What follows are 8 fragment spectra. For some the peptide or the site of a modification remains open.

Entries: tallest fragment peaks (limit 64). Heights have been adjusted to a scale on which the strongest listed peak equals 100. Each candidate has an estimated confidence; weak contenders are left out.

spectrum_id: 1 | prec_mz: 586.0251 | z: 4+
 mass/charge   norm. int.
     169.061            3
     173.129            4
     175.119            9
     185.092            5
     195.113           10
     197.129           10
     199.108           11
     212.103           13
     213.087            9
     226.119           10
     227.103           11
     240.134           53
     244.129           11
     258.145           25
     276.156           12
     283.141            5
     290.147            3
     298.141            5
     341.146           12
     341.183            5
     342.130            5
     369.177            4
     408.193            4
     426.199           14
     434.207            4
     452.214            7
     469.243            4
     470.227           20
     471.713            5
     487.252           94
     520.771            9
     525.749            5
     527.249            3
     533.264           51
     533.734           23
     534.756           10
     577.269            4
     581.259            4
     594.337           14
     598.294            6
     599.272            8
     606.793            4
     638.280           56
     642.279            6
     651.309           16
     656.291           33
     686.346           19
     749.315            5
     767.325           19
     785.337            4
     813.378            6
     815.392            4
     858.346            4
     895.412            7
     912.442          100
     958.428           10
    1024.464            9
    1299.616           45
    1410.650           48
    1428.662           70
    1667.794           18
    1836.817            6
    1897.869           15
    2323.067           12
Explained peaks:
y4: 487.252
y4++: 244.129
y6 +AQ: 686.346
y7 +E: 815.392
y7++: 408.193
y8 +P: 912.442
y9++ +K: 520.771
y11++ +GD: 606.793
y12 +S: 1299.616
y13 +E: 1428.662
y17: 1897.869
b6: 656.291
b7 +E: 785.337
y3-H2O: 341.146
y3-NH3: 342.130
y4-H2O: 469.243
y4-NH3: 470.227
y13-H2O: 1410.650
y15-H2O: 1667.794
b2-H2O: 169.061
b4-H2O: 426.199
b6-H2O: 638.280
b7-H2O: 767.325
b8-H2O: 895.412
b9-H2O: 1024.464
b12-H2O++: 642.279
b17-H2O: 1836.817
int. PD-CO: 185.092
int. PE-CO: 199.108
int. PN: 212.103
int. PD: 213.087
int. PE: 227.103
int. EK-H2O: 240.134
int. EK: 258.145
int. PEA: 298.141
int. KPD: 341.183
Possible identities:
1. EGEKPDEKESGDKPEAQKPNE (secure)
Modifications: none; Monoisotopic mass: 2340.0717 Da; Peptide ends: one end was not made by the enzyme; Order taken from the database: E1-K4, P5-D6, G11-D12, A16-Q17, K18-E21

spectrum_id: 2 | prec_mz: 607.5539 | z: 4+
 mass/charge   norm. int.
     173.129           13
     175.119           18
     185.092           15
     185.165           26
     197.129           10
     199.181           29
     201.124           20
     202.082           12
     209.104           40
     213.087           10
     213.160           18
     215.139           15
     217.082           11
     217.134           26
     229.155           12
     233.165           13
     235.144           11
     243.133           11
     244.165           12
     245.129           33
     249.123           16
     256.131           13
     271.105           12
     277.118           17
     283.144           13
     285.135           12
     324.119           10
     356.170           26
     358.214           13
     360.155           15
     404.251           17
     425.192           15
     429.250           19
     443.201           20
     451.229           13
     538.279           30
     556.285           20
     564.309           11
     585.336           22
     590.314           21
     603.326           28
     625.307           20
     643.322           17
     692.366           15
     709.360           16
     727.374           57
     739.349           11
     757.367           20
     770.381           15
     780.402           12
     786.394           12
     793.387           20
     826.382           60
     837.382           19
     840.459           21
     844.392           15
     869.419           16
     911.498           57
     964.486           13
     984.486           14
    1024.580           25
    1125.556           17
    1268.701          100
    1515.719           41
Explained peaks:
y3 +SK[Carbamidomethyl]L: 404.251
y5 +AD: 590.314
y6 +H: 727.374
y6+++: 243.133
y7 +I: 840.459
y8 +A: 911.498
y9 +I: 1024.580
y11 +PF: 1268.701
y12++ +D: 692.366
b2 +AH: 209.104
b3 +F: 356.170
b4 +S: 443.201
b5 +I: 556.285
b6 +S: 643.322
b7 +N: 757.367
b8 +S: 844.392
y6-H2O: 709.360
y18-NH3++: 984.486
b4-H2O: 425.192
b5-H2O: 538.279
b6-H2O: 625.307
b7-H2O: 739.349
b8-H2O: 826.382
int. SI-CO: 173.129
int. DP-CO: 185.092
int. SI: 201.124
int. SN: 202.082
int. DP: 213.087
int. PF-CO: 217.134
int. PF: 245.129
int. HF: 285.135
int. PFI: 358.214
int. DPF: 360.155
int. PFIA: 429.250
Possible identities:
1. AHFSISNSAEDPFIAIHADSK[Carbamidomethyl]L (favoured)

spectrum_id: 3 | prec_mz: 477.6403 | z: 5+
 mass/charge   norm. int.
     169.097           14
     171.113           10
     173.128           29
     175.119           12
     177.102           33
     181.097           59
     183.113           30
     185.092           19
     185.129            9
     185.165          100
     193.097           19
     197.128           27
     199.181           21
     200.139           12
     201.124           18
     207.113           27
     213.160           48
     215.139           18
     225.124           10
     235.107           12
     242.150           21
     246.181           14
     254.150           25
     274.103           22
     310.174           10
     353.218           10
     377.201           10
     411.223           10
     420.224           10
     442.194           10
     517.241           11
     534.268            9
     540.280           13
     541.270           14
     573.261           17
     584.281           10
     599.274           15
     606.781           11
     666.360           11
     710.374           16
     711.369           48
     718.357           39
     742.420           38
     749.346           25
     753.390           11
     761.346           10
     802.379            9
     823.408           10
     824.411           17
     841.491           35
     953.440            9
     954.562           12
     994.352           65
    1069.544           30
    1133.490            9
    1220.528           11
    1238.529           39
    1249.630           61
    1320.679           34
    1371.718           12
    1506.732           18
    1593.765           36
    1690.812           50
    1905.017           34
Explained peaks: none made
Possible identities: unidentified

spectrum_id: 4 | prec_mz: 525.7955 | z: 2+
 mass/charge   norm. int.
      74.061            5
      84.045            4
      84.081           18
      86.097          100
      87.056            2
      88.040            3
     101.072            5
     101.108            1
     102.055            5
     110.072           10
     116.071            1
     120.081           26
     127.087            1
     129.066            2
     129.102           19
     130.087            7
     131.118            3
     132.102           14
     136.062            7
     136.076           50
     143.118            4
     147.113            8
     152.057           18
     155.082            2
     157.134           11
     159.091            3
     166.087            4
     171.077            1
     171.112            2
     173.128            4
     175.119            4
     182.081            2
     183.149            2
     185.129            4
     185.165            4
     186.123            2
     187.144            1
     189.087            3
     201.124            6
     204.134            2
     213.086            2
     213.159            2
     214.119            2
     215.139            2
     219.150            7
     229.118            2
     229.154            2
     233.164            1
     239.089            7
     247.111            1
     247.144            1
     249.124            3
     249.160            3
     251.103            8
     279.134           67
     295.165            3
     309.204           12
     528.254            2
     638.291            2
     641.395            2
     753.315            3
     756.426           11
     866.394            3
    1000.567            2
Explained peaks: none made
Possible identities: unassigned

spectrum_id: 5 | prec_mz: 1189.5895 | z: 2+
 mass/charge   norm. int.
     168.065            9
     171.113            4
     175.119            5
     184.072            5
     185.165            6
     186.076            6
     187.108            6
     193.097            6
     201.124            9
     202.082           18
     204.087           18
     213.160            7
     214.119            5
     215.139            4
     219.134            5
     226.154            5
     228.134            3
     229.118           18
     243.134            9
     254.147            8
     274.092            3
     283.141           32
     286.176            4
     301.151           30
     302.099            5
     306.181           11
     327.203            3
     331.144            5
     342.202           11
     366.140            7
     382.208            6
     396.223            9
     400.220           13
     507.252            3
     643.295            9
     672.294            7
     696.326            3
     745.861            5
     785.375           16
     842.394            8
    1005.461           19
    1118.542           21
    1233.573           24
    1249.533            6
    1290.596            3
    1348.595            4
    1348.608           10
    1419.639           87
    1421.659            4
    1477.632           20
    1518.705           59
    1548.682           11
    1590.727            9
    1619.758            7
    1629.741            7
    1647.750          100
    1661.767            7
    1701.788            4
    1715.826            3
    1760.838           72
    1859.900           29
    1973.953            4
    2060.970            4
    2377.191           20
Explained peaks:
y2 +VT: 219.134
b2 +AV: 171.113
b3 +C[Carbamidomethyl]: 331.144
b6 +GFH: 672.294
b7 +L: 785.375
b8 +G: 842.394
b9 +Y: 1005.461
b10 +L: 1118.542
b11 +D: 1233.573
b12 +G: 1290.596
b13 +E: 1419.639
b14 +V: 1518.705
b15 +E: 1647.750
b16 +L: 1760.838
b17 +V: 1859.900
b18 +N: 1973.953
b19 +S: 2060.970
y2-H2O: 201.124
b15-H2O: 1629.741
a15: 1619.758
int. NS-H2O: 184.072
int. LV-CO: 185.165
int. SV: 187.108
int. NS: 202.082
int. LV: 213.160
int. VN: 214.119
int. EL-CO: 215.139
int. LD: 229.118
int. EL: 243.134
int. VNS-H2O: 283.141
int. SVV: 286.176
int. VNS: 301.151
int. DGE: 302.099
int. LVN: 327.203
int. VEL: 342.202
int. VNSV: 400.220
Possible identities:
1. AVC[Carbamidomethyl]GFHLGYLDGEVELVNSVVT (secure)
Modifications: carbamidomethylation on C3; Monoisotopic mass: 2377.1624 Da; Peptide ends: one end was not made by the enzyme; Order taken from the database: A1-V2, G4-H6, V21-T22

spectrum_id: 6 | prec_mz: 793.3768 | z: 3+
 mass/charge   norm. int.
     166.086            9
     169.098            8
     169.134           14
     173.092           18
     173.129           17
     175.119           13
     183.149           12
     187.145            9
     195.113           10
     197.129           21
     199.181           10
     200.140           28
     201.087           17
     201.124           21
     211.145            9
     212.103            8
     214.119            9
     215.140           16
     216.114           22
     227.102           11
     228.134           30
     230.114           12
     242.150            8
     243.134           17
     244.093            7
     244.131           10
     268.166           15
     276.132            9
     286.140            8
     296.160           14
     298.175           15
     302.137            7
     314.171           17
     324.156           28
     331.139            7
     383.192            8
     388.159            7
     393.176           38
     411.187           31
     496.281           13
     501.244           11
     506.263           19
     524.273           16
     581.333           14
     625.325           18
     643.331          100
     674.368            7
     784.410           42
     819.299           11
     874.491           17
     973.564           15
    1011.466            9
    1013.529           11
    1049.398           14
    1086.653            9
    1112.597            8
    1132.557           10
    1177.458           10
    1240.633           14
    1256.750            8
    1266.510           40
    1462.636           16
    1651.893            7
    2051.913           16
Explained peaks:
y6: 643.331
b2 +VN: 214.119
b7: 819.299
b11: 1266.510
y2-H2O: 215.140
y6-H2O: 625.325
b9-H2O: 1049.398
b10-H2O: 1177.458
b13-H2O: 1462.636
int. TAA: 244.131
int. PPE: 324.156
int. PPES: 411.187
int. PPESL: 524.273
Possible identities:
1. VNC[Carbamidomethyl]SDNEFTQALTAAIPPESLT (uncertain)

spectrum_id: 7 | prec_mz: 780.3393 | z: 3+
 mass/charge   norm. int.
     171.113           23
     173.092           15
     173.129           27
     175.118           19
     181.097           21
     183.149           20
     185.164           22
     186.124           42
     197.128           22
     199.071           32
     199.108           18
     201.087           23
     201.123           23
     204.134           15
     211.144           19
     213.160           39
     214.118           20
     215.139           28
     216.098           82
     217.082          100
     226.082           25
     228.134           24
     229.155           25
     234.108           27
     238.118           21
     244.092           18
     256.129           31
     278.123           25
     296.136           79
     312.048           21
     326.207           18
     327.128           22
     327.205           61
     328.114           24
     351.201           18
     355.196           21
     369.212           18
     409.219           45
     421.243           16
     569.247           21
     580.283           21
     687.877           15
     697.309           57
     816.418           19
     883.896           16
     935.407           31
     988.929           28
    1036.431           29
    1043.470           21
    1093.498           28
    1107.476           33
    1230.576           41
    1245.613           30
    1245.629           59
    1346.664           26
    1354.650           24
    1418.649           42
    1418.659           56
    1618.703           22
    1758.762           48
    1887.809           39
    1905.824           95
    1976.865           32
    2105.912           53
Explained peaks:
y2 +NT: 234.108
b3 +SAH: 296.136
b4 +L: 409.219
b5 +C[Carbamidomethyl]: 569.247
b6 +Q: 697.309
b10: 1093.498
b11 +H: 1230.576
b14 +IC[Carbamidomethyl]D: 1618.703
b17 +GTE: 1905.824
b18 +A: 1976.865
b18++: 988.929
b19 +E: 2105.912
y2-H2O: 216.098
y2-NH3: 217.082
b3-H2O: 278.123
b16-H2O: 1758.762
b17-H2O: 1887.809
int. GI: 171.113
int. EA-CO: 173.092
int. EA: 201.087
int. EN-H2O: 226.082
int. EN: 244.092
Possible identities:
1. SAHLC[Carbamidomethyl]QPEGIHIC[Carbamidomethyl]DGTEAENT (secure)
Modifications: carbamidomethylation on C5 and carbamidomethylation on C13; Monoisotopic mass: 2337.9954 Da; Peptide ends: one end was not made by the enzyme; Order taken from the database: S1-H3, P7-I10, I12-D14, G15-E17, N20-T21

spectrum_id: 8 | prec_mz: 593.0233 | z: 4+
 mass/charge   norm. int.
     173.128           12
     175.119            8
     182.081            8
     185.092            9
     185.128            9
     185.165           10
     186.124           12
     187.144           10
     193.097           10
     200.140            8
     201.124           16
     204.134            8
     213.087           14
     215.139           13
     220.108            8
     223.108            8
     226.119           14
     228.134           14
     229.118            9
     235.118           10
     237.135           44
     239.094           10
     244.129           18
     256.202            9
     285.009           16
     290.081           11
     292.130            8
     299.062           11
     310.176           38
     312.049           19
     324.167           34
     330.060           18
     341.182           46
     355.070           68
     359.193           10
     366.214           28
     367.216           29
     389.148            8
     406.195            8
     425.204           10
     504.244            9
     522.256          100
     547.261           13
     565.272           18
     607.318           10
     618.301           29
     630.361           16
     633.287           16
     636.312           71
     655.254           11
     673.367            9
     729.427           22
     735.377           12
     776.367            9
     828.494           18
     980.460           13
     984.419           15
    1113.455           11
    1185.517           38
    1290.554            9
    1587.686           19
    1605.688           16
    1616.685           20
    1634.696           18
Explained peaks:
y1 +Y: 182.081
y2 +K: 310.176
y3 +D: 425.204
y4 +P: 522.256
y8: 980.460
y10+++ +HV: 406.195
y13 +EEC[Carbamidomethyl]: 1634.696
b2 +VH: 237.135
b3 +S: 324.167
b6 +PSG: 565.272
b7 +A: 636.312
b8 +V: 735.377
b12: 1290.554
b15 +VSE: 1605.688
y4-H2O: 504.244
y5-H2O: 633.287
y13-H2O: 1616.685
b6-H2O: 547.261
b7-H2O: 618.301
b15-H2O: 1587.686
int. SP: 185.092
int. VE-CO: 201.124
int. PD: 213.087
int. GAV: 228.134
int. VE: 229.118
int. DK: 244.129
int. EC[Carbamidomethyl]: 290.081
int. PDK: 341.182
Possible identities:
1. VHSPSGAVEEC[Carbamidomethyl]HVSELEPDKY (secure)
Modifications: carbamidomethylation on C11; Monoisotopic mass: 2368.0641 Da; Peptide ends: one end was not made by the enzyme; Order taken from the database: V1-H2, P4-G6, E9-C11, S14-E15, L16-E17

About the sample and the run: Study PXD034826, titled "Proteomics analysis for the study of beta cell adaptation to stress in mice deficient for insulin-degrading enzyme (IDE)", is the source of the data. Organism: Mus musculus. Proteins were digested with trypsin. The mass spectrometer used for acquisition was timsTOF. Where isotope peaks gave a fragment's charge, it was converted to its singly charged m/z.